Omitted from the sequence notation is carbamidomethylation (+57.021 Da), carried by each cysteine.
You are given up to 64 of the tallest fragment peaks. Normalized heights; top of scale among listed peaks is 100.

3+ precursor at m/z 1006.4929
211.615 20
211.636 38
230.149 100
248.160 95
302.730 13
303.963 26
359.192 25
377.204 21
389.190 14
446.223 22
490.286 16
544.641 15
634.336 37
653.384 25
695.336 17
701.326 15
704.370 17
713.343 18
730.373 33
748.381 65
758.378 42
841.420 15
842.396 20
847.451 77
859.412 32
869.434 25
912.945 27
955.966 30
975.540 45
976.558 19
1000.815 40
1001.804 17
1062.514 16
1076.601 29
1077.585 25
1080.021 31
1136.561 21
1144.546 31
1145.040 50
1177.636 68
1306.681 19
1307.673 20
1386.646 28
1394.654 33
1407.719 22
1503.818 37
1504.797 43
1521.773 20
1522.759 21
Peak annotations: 248.160 y2 +TK; 377.204 y3 +E; 490.286 y4 +L; 634.336 y6 +GS; 748.381 y7 +N; 847.451 y8 +V; 975.540 y9 +K; 1076.601 y10 +T; 1177.636 y11 +T; 1306.681 y12 +E; 1407.719 y13 +T; 704.370 y13²⁺; 1521.773 y14 +N; 955.966 y19²⁺; 1080.021 y21²⁺ +FT; 1144.546 y22²⁺ +E; 1394.654 y27²⁺; 230.149 b2 +TK; 446.223 b4 +SE; 730.373 b7 +NGL; 859.412 b8 +E; 359.192 y3-H2O; 713.343 b7-NH3; 1000.815 precursor-NH3³⁺; 1145.040 y22²⁺+i; 1307.673 y12+i
Top candidate: TKSENGLEFTSSGSANTETTKVNGSLETK (confidence 0.99)
Backbone bonds with an ion: 17 of 28 | Protein's organism: Mus musculus | Precursor neutral mass: 3016.457 Da

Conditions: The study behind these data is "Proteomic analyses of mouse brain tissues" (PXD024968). Species: Mus musculus. Digestion protease: trypsin. Fragment spectra were generated by HCD and measured on Q Exactive HF.